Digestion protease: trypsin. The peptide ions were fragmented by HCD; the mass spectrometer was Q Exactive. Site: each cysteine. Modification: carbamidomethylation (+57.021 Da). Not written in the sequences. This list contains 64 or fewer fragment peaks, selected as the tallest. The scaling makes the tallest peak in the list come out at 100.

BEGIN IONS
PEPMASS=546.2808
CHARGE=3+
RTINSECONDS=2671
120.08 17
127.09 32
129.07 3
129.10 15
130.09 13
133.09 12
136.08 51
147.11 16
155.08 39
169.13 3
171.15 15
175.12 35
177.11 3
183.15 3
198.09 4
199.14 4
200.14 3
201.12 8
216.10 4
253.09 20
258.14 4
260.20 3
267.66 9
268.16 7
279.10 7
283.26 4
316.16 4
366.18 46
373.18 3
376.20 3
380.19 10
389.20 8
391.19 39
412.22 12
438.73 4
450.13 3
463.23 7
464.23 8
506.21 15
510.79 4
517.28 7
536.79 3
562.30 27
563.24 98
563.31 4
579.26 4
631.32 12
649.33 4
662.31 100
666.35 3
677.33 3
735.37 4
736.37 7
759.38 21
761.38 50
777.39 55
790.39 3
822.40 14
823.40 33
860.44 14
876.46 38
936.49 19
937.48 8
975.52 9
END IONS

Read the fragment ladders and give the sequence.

Precursor (3+) at m/z 546.2808: neutral mass 1635.821 Da.

y ions: C-terminus first, starting mass water plus a proton (19.018):
y1 175.12: +156.10 = R
y3 391.19: +216.07 = maybe D + T, or E + S; order not shown
y4 506.21: +115.02 = D
y5 563.24: +57.03 = G
y6 662.31: +99.07 = V
y7 761.38: +99.07 = V
y8 860.44: +99.06 = V
End of the y ladder to MH+: 776.39 = a gap (residues unknown)

The b ions, taken from the N-terminus, build up from a proton (1.007):
b2 253.09: +252.08 = maybe D + H; order not shown
b3 366.18: +113.09 = L/I
b4 463.23: +97.05 = P
b5 562.30: +99.07 = V
b6 649.33: +87.03 = S
b7 777.39: +128.06 = Q
b8 876.46: +99.07 = V
b9 975.52: +99.06 = V

What the steps support is (252.08 Da)LPVSQVVVGD(216.07 Da)R; they leave the rest open. L is written for L/I.

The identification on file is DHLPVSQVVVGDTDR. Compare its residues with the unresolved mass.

252.08 Da is DH, whose residues add up to 252.086.
216.07 Da is TD, whose residues add up to 216.075.
Total: 1635.822 Da calculated, 1635.821 Da from the precursor.

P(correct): 99%
Assigned peaks:
ion	m/z
internal VV-CO	171.15
y1	175.12
internal SQ-H2O	198.09
internal VV	199.14
internal SQ	216.10
b2	253.09
b6-H2O++	316.16
b3	366.18
y3-H2O	373.18
b7-H2O++	380.19
b7++	389.20
y3	391.19
internal PVSQ	412.22
b8++	438.73
b4	463.23
y4	506.21
b5	562.30
y5	563.24
b6-H2O	631.32
b6	649.33
y6	662.31
b7-H2O	759.38
y7	761.38
b7	777.39
y8	860.44
b8	876.46
b9	975.52